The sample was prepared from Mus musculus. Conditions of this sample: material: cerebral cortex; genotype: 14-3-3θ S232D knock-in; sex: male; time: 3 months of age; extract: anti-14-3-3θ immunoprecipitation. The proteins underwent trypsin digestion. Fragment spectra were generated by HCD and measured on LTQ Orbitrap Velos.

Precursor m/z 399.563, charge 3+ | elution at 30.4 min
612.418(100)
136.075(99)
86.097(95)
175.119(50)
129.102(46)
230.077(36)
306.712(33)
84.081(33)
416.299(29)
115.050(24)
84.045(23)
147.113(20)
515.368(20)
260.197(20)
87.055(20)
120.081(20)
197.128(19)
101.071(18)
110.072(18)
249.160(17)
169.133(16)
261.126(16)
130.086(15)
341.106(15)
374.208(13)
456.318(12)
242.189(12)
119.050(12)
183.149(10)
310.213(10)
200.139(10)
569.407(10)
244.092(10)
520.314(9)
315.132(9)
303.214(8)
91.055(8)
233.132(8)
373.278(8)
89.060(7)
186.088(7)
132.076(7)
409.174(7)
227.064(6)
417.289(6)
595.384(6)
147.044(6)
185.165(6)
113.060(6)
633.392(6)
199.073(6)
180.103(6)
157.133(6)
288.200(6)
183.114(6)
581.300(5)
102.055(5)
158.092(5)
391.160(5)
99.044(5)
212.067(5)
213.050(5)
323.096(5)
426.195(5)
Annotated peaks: 175.119: y1 | 303.214: y2 | 416.299: y3 | 515.368: y4 | 612.418: y5 | 306.712: y5++ | 115.050: b2 | 158.092: y1-NH3 | 200.139: y3-NH3++ | 341.106: b4-NH3 | 87.055: a2 | 310.213: internal IPV | 84.045: Q-NH3 immonium | 84.081: K-NH3 immonium | 86.097: L/I immonium | 101.071: Q immonium
Peptide call: GGQDNIPVLKR
Match confidence: near certain
Elemental formula: C51H89N17O16
Theoretical neutral mass: 1195.6673 Da
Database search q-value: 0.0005
Observed mass: 1195.667 Da
Residues the ladder does not order: Q3-I6